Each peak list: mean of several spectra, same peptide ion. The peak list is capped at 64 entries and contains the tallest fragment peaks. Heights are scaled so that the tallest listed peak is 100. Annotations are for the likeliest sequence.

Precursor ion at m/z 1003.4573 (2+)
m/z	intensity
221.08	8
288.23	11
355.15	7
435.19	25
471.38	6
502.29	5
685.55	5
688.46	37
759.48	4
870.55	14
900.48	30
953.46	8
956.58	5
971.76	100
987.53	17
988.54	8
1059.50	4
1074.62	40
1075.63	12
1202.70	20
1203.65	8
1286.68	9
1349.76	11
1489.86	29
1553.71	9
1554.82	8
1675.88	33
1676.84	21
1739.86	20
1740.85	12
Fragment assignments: 288.23 (y2); 688.46 (y6); 900.48 (y8); 987.53 (y9); 1074.62 (y10); 1202.70 (y11); 1349.76 (y12); 1553.71 (y14); 1739.86 (y15); 870.55 (y15++); 471.38 (y4-NH3); 435.19 (b3-H2O); 988.54 (y9 13C); 1075.63 (y10 13C); 1203.65 (y11 13C); 1554.82 (y14 13C); 1740.85 (y15 13C)
Rank 1: HEWGFM[Oxidation]QSSPDEASLLR, 98%
Modifications: oxidation on M6 | Calculated mass: 2004.9000 Da | Share of listed intensity explained: 55% | Order not shown by the fragments: H1-E2, G4-F5, P10-D11, E12-L15, L16-R17

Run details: Sampled organism(s): Zea mays. For these spectra the fragmentation method was HCD. The fragment scans are low resolution (about ±0.5 m/z).